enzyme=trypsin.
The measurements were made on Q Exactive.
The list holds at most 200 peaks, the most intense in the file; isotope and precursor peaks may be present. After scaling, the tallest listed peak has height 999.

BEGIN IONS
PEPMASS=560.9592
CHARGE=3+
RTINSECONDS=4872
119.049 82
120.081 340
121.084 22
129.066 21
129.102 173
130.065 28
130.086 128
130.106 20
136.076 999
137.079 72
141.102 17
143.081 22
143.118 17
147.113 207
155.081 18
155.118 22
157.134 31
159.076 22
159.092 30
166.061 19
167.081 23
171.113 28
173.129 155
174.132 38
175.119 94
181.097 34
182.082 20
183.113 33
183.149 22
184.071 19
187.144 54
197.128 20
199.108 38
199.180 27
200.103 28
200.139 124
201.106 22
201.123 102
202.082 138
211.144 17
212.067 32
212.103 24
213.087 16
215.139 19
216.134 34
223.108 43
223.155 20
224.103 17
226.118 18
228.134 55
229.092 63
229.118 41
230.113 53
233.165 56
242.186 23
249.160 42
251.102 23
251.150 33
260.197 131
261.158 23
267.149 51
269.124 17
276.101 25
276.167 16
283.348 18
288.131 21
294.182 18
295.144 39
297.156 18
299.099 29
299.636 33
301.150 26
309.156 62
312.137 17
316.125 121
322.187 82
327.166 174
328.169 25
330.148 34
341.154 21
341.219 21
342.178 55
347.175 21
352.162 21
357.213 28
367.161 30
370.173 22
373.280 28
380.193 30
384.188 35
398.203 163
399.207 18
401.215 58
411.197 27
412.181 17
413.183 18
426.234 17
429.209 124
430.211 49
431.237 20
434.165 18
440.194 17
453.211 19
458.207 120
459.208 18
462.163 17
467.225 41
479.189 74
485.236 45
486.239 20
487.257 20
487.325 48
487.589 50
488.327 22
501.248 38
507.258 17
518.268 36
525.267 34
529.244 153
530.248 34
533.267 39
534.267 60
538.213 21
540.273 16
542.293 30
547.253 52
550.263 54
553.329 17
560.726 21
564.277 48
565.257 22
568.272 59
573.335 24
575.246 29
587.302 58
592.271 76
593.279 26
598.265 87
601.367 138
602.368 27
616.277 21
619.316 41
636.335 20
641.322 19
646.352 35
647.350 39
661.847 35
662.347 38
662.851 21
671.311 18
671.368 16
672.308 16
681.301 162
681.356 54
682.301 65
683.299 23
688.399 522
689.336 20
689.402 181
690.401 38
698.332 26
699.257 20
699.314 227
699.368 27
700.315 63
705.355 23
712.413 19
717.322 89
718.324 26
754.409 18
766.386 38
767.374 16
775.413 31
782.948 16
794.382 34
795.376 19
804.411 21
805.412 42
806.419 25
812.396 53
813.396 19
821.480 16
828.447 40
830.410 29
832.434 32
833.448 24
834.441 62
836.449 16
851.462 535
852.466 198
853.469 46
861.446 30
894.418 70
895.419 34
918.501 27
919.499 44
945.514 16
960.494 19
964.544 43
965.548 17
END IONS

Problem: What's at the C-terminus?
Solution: That is lysine (K).

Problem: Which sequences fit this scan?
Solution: MPTQASTLYSNNILK, confident, 99%

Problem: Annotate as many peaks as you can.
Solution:
147.113	y1
260.197	y2
373.280	y3
187.144	y3++
487.325	y4
601.367	y5
688.399	y6
851.462	y7
426.234	y7++
964.544	y8
775.413	y14++
330.148	b3
458.207	b4
529.244	b5
616.277	b6
717.322	b7
830.410	b8
129.102	y1-H2O
130.086	y1-NH3
242.186	y2-H2O
671.368	y6-NH3
833.448	y7-H2O
834.441	y7-NH3
312.137	b3-H2O
440.194	b4-H2O
598.265	b6-H2O
699.314	b7-H2O
812.396	b8-H2O
430.211	a4
501.248	a5
159.076	internal AS
171.113	internal PT-CO
181.097	internal PT-H2O
184.071	internal SN-H2O
197.128	internal TL-H2O
199.108	internal PT
200.103	internal QA
200.139	internal NI-CO
202.082	internal SN
212.103	internal TQ-H2O
215.139	internal TL
223.108	internal YS-CO
228.134	internal NI
229.092	internal NN
230.113	internal TQ
251.102	internal YS
301.150	internal TQA
309.156	internal PTQ-H2O
316.125	internal SNN
327.166	internal PTQ
341.219	internal NIL
342.178	internal NNI
398.203	internal PTQA
429.209	internal SNNI
479.189	internal YSNN
485.236	internal PTQAS
136.076	imm Y
130.106	y1-H2O isotope
137.079	imm Y isotope
328.169	internal PTQ isotope
399.207	internal PTQA isotope
459.208	b4 isotope
486.239	internal PTQAS isotope
488.327	y4 isotope
530.248	b5 isotope
602.368	y5 isotope
689.402	y6 isotope
690.401	y6 2nd isotope
700.315	b7-H2O isotope
718.324	b7 isotope
813.396	b8-H2O isotope
852.466	y7 isotope
853.469	y7 2nd isotope
965.548	y8 isotope

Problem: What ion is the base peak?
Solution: The ion imm Y gives the peak at m/z 136.076; it corresponds to the immonium ion of tyrosine.

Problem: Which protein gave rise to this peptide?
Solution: NAD(P) transhydrogenase, mitochondrial (A0A8C4EZ45), residues 381 to 395; the same sequence is also encoded elsewhere (other genes: 4).

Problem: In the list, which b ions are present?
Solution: b3, b4, b5, b6, b7 and b8.